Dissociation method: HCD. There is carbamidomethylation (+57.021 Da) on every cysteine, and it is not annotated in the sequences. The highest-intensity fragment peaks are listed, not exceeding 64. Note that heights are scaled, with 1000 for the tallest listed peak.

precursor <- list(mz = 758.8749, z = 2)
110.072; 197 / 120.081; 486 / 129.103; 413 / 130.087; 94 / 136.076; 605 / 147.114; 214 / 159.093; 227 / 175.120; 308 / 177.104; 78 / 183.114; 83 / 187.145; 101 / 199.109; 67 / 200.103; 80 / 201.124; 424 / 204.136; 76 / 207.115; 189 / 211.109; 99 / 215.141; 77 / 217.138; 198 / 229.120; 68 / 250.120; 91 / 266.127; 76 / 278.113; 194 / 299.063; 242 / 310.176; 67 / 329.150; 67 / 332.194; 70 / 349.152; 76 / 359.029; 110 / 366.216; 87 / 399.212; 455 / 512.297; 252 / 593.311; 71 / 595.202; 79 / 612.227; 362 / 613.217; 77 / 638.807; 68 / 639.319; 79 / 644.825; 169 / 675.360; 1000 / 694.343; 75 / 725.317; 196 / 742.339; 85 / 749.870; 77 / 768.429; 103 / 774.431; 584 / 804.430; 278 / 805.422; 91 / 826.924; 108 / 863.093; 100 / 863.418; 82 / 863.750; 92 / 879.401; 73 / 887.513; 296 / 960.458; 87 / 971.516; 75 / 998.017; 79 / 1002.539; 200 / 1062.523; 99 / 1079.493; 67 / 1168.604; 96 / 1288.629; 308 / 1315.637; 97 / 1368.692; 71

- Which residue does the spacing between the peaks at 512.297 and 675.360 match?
  The gap is 163.063, which matches tyrosine (Y), residue mass 163.063.

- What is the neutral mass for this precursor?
  1515.735 Da, the result of (m/z minus 1.00728) times 2.

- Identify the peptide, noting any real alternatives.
  EVGDNDLVYISHR 99%

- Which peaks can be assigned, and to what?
  110.07: imm H | 136.08: imm Y | 175.12: y1 | 201.12: a2 | 211.11: b2-H2O | 229.12: b2 | 399.21: y3 | 512.30: y4 | 612.23: b6-H2O | 613.22: b6-NH3 | 644.83: y11(2+) | 675.36: y5 | 725.32: b7-H2O | 749.87: p-H2O(2+) | 774.43: y6 | 887.51: y7 | 1002.54: y8 | 1288.63: y11

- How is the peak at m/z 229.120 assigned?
  The signal at m/z 229.120 is annotated b2: the first 2 residues (EV), charge 1+.

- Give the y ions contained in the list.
  y1, y3, y4, y5, y6, y7, y8 and y11.

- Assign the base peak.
  The ion at m/z 675.360 is y5, corresponding to the last 5 residues (YISHR), charge 1+.

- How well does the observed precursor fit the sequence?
  The mass error is +2.3 ppm, as the calculated m/z is 758.8732.